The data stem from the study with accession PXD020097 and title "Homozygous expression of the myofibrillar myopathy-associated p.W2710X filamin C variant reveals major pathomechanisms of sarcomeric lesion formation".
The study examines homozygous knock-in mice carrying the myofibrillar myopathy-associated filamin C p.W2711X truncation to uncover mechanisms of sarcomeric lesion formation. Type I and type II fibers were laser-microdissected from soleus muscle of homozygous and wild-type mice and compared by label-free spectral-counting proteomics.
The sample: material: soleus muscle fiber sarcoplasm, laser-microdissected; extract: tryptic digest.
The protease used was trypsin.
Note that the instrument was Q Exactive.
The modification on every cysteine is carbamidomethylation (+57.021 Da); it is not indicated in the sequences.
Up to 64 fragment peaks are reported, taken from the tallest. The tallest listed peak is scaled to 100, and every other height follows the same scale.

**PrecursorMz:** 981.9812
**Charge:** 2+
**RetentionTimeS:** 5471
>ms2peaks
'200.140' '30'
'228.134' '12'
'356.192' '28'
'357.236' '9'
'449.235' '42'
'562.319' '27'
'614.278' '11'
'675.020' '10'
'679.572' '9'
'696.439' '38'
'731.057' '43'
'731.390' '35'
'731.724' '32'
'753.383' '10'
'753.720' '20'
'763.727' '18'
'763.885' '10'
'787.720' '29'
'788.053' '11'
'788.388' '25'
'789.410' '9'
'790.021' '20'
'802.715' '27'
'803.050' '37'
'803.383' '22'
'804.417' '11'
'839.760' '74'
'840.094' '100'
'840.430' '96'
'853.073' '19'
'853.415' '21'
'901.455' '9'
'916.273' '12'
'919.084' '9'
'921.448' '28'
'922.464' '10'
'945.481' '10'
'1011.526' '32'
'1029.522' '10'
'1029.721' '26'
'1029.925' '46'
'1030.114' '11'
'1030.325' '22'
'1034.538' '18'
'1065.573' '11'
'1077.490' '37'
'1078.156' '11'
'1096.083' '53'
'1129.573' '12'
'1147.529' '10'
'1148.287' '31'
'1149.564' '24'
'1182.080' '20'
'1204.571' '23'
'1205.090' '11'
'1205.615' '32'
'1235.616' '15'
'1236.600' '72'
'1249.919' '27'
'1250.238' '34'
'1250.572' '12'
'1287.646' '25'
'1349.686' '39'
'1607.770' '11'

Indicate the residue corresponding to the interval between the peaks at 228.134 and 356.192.
The interval measures 128.058 and matches glutamine (Q), residue mass 128.059.

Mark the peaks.
449.235 -> y5, 562.319 -> y6 +L, 921.448 -> y9 +TEQ[Deamidated], 1034.538 -> y10 +L, 1149.564 -> y11 +D, 1236.600 -> y12 +S, 1349.686 -> y13 +I, 1607.770 -> y15 +EE, 228.134 -> b2 +NL, 356.192 -> b3 +Q, 614.278 -> b5 +EE, 803.383 -> y8-NH3, 200.140 -> a2

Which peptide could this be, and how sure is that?
NLQEEISDLTEQ[Deamidated]LGSTGK
Match probability: 0.95